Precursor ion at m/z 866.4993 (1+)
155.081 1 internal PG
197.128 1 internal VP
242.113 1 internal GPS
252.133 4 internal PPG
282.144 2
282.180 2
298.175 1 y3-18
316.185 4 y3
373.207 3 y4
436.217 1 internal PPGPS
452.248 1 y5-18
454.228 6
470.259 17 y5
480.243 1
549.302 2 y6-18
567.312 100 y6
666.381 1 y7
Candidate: VTVPPGPSL 0.99
Calculated mass: 865.4909 Da | Precursor mass error: +1.3 ppm | Explained intensity: 92% | Bonds covered: 5 of 8 | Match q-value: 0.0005 | Order not fixed by the main ion series: V1-T2, P7-L9

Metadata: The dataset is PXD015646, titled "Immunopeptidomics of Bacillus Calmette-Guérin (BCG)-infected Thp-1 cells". Recorded for this sample: organism: Homo sapiens infected with Mycobacterium bovis BCG; strain: THP-1; material: macrophage-like cells (PMA-differentiated); treatment: infection with BCG-GFP; extract: HLA class I-bound peptides (W6/32 immunoprecipitation); fraction: pooled even HPLC fractions. There was no protease digestion in this experiment. The mass spectrometer used for acquisition was Orbitrap Fusion Lumos.